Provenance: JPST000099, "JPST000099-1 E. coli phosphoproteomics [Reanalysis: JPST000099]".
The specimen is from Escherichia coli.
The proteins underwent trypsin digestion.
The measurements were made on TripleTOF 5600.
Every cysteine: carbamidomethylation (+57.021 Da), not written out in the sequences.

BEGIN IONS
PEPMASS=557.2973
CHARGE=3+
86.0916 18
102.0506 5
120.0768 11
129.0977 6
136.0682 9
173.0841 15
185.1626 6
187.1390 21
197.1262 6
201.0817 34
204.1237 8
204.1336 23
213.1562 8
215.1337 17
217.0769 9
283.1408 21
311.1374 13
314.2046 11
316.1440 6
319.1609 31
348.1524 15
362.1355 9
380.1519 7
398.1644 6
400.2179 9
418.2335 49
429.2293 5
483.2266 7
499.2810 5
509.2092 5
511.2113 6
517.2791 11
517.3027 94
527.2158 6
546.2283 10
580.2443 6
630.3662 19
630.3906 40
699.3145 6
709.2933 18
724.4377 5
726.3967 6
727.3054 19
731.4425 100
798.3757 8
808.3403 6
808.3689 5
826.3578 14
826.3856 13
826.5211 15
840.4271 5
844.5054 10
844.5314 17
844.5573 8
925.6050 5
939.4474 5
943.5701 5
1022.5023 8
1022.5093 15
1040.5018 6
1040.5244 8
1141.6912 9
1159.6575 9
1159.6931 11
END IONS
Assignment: AEFYSEVLTIVVDGK
Match confidence: 99%
Modifications: none
Elemental formula: C77H120N16O25
Monoisotopic mass: 1668.8611 Da
Explained intensity: 55%
Bonds covered: 10 of 14
From protein: Large ribosomal subunit protein bL25 (rplY, Q8XE69)
Protein positions: 54-68
Species: Escherichia coli
Marked peaks:
- y2, 204.1336
- y3, 319.1609
- y4, 418.2335
- y5, 517.3027
- y6, 630.3906
- y7, 731.4425
- y8, 844.5054
- y9, 943.5701
- y11, 1159.6575
- b3, 348.1524
- b4, 511.2113
- b6, 727.3054
- b7, 826.3578
- b8, 939.4474
- b9, 1040.5018
- y4-H2O, 400.2179
- y5-H2O, 499.2810
- y13-H2O 2+, 726.3967
- b5-H2O, 580.2443
- b6-H2O, 709.2933
- b7-H2O, 808.3403
- b9-H2O, 1022.5023
- a4, 483.2266
- int. FY, 311.1374
- int. EFYS, 527.2158